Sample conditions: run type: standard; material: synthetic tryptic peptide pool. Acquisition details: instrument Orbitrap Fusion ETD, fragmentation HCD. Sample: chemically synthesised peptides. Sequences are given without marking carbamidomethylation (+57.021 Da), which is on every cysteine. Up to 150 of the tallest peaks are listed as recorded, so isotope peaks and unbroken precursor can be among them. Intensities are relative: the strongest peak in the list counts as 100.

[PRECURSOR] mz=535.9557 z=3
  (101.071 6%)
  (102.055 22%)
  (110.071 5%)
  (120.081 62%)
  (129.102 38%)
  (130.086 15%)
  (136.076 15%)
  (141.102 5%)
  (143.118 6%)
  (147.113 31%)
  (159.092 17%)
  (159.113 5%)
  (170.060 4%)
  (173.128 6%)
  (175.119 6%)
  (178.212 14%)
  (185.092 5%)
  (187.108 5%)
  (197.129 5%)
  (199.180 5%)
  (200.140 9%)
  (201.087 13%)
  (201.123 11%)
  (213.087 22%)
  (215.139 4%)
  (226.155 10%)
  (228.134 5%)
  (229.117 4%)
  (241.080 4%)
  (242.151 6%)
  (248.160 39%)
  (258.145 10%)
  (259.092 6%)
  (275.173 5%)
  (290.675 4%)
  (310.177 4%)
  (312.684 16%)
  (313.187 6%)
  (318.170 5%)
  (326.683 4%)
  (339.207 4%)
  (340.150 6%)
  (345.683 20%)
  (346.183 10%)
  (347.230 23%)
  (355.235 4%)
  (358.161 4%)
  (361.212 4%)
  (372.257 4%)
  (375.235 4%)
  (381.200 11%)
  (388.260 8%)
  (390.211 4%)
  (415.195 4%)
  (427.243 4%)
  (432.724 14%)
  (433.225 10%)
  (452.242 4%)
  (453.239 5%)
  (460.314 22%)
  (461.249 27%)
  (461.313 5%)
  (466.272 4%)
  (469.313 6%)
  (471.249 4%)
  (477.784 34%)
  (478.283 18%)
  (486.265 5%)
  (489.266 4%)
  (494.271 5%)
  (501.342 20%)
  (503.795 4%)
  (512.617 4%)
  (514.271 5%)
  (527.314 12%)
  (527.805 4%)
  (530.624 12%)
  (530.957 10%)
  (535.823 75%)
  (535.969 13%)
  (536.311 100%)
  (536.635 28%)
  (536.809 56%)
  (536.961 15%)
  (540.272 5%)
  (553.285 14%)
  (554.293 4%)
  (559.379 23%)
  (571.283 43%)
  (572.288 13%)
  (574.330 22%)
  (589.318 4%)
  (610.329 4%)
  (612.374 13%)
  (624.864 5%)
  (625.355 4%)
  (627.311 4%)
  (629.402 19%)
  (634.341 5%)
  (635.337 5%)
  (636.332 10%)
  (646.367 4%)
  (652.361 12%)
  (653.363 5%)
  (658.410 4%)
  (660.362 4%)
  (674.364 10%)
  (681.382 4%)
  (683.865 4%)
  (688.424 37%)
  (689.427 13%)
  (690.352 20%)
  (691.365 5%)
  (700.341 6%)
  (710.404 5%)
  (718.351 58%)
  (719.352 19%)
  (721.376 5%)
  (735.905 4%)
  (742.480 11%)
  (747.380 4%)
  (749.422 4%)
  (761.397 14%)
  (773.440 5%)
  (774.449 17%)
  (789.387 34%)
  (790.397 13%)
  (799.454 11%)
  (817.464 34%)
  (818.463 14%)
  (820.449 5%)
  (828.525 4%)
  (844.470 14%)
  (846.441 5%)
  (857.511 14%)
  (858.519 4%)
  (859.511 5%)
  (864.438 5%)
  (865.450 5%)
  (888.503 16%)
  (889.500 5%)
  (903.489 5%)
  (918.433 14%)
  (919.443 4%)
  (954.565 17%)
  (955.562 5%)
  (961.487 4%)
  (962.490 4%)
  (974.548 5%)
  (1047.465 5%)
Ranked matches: {"EREVGFAEEVLVTK": "confident, 99%"}
Molecular formula: C71H116N18O24; Monoisotopic mass: 1604.8410 Da; Mass error: +2.7 ppm; Explained intensity: 40%; Observed mass: 1604.845 Da; Residues the ladder does not order: E1-E3, V4-G5
Labelled peaks:
120.081	imm. F
718.351	b6
571.283	b5
248.160	y2
129.102	y1-H2O
688.424	y6
789.387	b7
817.464	y7
147.113	y1
559.379	y5
347.230	y3
102.055	a1
460.314	y4
690.352	a6
719.352	b6 isotope
888.503	y8
130.086	y1-NH3
818.463	y7 isotope
761.397	a7
918.433	b8
790.397	b7 isotope
689.427	y6 isotope
201.087	int. AE
572.288	b5 isotope
799.454	y7-H2O
201.123	int. VT
173.128	int. VT-CO
259.092	int. EE
700.341	b6-H2O
340.150	int. EEV-H2O
1047.465	b9
889.500	y8 isotope
691.365	a6 isotope
721.376	b13-H2O^2+
461.313	y4 isotope
415.195	b3
358.161	int. EEV
229.117	int. EV
919.443	b8 isotope
241.080	int. EE-H2O
471.249	int. EEVL